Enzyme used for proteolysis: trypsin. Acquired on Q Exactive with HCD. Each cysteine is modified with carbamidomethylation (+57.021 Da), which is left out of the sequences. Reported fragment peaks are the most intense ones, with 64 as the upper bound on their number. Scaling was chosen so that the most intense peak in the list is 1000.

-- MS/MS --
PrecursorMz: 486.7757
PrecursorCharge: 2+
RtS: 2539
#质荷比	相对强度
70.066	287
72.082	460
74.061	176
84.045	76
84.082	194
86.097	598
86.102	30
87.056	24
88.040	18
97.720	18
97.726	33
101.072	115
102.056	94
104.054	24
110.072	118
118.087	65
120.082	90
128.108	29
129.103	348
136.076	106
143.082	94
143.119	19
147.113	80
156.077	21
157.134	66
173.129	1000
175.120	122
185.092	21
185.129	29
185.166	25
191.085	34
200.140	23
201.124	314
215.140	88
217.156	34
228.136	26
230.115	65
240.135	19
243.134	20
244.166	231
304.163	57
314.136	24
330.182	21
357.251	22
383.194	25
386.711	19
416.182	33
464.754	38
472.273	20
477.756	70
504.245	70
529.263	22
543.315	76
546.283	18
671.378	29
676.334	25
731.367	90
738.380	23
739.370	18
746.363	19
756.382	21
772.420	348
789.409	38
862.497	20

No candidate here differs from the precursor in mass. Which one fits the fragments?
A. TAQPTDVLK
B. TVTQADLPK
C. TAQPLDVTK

TVTQADLPK, option B. Matched b and y ions by option: 1 for A, 9 for B and 1 for C.

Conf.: almost certain, 99%
Peak annotations:
m/z 173.129: a2
m/z 86.097: immonium L/I
m/z 72.082: immonium V
m/z 129.103: y1-H2O
m/z 772.420: y7
m/z 201.124: b2
m/z 70.066: immonium P
m/z 244.166: y2
m/z 84.082: immonium K-NH3
m/z 74.061: a1
m/z 101.072: immonium Q
m/z 147.113: y1
m/z 543.315: y5
m/z 84.045: immonium Q-NH3
m/z 230.115: int TQ
m/z 671.378: y6
m/z 357.251: y3
m/z 472.273: y4
m/z 386.711: y7++
m/z 88.040: immonium D